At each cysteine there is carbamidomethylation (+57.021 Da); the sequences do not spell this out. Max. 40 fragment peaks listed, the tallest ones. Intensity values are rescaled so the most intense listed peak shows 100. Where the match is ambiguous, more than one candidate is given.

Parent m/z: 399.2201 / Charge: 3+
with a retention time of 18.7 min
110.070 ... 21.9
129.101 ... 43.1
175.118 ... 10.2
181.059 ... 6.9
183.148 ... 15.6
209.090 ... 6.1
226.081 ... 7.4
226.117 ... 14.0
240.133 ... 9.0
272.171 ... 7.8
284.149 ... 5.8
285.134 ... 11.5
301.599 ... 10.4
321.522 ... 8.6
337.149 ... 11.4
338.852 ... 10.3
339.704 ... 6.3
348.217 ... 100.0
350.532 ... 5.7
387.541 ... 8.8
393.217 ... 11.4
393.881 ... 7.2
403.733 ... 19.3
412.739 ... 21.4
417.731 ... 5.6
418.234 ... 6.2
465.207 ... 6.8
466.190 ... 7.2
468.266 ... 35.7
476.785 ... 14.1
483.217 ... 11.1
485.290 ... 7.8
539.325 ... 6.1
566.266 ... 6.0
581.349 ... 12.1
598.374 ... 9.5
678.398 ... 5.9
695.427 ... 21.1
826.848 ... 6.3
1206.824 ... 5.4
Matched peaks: 175.118: y1; 226.081: b2-H2O; 272.171: y2; 339.704: y6-NH3(2+); 348.217: y6(2+); 393.217: p-H2O(3+); 403.733: y7-H2O(2+); 412.739: y7(2+); 468.266: y4-NH3; 476.785: y8(2+); 483.217: b4-H2O; 485.290: y4; 581.349: y5-NH3; 598.374: y5; 678.398: y6-NH3; 695.427: y6
Top candidate: ENKEPIGRPR (prob. 99%)
PTMs: none
Calculated monoisotopic mass: 1194.6469 Da
Matched intensity: 55%
Bonds covered: 7 of 9
From protein: Citrate synthase (Fjoh_0367, A5FN11)
Organism: Flavobacterium johnsoniae
Precursor neutral mass: 1194.638 Da
Order not fixed by the main ion series: E1-N2, G7-R8

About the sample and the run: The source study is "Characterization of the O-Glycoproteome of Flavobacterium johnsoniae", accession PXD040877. Sample source (organism): Flavobacterium johnsoniae UW101. Recorded for this sample: strain: UW101; material: soluble fraction; extract: SDS-PAGE gel bands, trypsin digest. For digestion, trypsin was used. For these measurements the instrument was Orbitrap Fusion Lumos.